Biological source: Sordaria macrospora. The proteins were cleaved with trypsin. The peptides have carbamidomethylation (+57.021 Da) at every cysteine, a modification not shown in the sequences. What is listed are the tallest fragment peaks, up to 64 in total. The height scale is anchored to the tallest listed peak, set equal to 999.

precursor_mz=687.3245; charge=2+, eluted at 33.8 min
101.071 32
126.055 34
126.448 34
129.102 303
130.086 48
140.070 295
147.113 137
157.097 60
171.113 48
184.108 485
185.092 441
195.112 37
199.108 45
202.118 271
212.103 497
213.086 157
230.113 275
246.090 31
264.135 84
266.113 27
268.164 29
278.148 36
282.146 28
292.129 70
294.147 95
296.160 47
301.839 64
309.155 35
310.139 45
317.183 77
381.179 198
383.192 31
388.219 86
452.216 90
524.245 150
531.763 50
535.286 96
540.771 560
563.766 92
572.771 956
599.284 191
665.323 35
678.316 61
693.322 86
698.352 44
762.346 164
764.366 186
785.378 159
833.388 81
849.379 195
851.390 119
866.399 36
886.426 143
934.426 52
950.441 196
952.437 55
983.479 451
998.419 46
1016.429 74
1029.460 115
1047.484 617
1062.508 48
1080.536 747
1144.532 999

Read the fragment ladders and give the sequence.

Charge 2+ and m/z 687.3245 put the neutral mass of the precursor at 1372.634 Da.

The y ladder begins at 19.018 (water plus a proton) and is read from the C-terminus:
y1 147.113: +128.095 = K
y2 294.147: +147.034 = M(+15.99)
y3 381.179: +87.032 = S
y4 452.216: +71.037 = A
y5 599.284: +147.068 = F
y6 762.346: +163.062 = Y
y7 849.379: +87.033 = S
y9 1047.484: +198.105 = a gap that fits P + T (order open)
y10 1144.532: +97.048 = P
What remains between the final y ion and the whole peptide (MH+)? 229.11 = a gap that fits Q + T (order open)

Putting the steps together: [229.11]P[198.105]SYFASM(ox)K. This is not a full sequence.

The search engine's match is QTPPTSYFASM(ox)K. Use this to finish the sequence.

229.11 = QT (calculated 229.106)
198.105 = PT (calculated 198.100)
Peptide mass: 1372.633 Da (calculated).

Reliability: 99%
Interpreted peaks: y10 1144.532; y10++ 572.771; y10-CH4SO 1080.536; y9 1047.484; y10-CH4SO++ 540.771; b2-H2O 212.103; y9-CH4SO 983.479; y1-H2O 129.102; b2 230.113; a2 202.118; y3 381.179; y7 849.379; y5 599.284; y6 762.346; y7-CH4SO 785.378; b2-NH3 213.086; y9++ 524.245; y8-CH4SO 886.426; y1 147.113; y9-H2O 1029.460; y5-CH4SO 535.286; y2 294.147; y10-H2O++ 563.766; y4 452.216; y4-CH4SO 388.219; int(PPTSYF) 693.322; y3-CH4SO 317.183; prec-H2O++ 678.316; y1-NH3 130.086; int(TP-CO) 171.113; int(TPP) 296.160; b3-NH3 310.139; int(TP) 199.108; y6-CH4SO 698.352; int(PP) 195.112; int(TPP-H2O) 278.148; b3-H2O 309.155; a1 101.071; int(PPTS) 383.192